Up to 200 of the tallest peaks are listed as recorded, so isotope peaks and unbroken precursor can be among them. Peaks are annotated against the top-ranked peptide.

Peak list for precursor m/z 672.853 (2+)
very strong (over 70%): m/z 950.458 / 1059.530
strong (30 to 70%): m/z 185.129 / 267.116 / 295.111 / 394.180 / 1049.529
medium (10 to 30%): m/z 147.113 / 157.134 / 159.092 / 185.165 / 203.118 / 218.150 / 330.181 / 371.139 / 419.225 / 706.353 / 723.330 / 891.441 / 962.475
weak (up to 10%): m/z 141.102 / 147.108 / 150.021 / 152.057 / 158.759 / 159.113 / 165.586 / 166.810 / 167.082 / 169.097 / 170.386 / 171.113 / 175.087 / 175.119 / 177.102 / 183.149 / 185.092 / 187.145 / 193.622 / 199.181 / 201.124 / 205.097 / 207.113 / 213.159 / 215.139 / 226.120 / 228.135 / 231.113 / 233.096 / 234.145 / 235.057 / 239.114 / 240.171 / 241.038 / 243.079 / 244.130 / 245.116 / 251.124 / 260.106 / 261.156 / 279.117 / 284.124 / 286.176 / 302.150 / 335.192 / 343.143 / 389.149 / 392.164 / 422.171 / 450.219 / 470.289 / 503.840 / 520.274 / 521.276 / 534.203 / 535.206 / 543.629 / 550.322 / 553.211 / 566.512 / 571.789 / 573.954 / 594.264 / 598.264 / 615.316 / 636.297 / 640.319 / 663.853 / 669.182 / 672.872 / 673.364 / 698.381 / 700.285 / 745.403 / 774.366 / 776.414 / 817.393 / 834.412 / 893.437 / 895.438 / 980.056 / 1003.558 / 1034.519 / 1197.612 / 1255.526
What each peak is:
- y1, 147.11
- a2, 157.13
- imm. W, 159.09
- b2, 185.13
- y2-NH3, 201.12
- y2, 218.15
- int(PAD), 284.12
- b3, 286.18
- y10-H2O 2+, 571.79
- int(PADWQ), 598.26
- prec-H2O 2+, 663.85
- y6, 776.41
- y7, 891.44
- y8, 962.48
- y9, 1059.53
Ranked matches:
  ALTPADWQMIAK (high, 99%)
Modifications: none | Theoretical neutral mass: 1343.6908 Da | Intensity explained: 29% | Bonds covered: 7 of 11 | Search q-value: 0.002 | Stretches of unproven order: A1-L2, W7-I10

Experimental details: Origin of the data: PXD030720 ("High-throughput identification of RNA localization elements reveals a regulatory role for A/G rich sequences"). The sample was prepared from Mus musculus. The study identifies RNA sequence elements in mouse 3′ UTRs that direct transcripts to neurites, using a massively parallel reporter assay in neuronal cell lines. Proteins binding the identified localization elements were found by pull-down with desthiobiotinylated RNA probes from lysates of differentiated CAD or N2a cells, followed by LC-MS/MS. Recorded for this sample: material: RNA pull-down eluate from differentiated neuronal cell lysate; extract: desthiobiotinylated RNA affinity purification. Proteolysis: trypsin. Mass spectrometer used: Q Exactive HF. Fragment peaks have been charge-reduced to 1+ wherever their charge could be determined.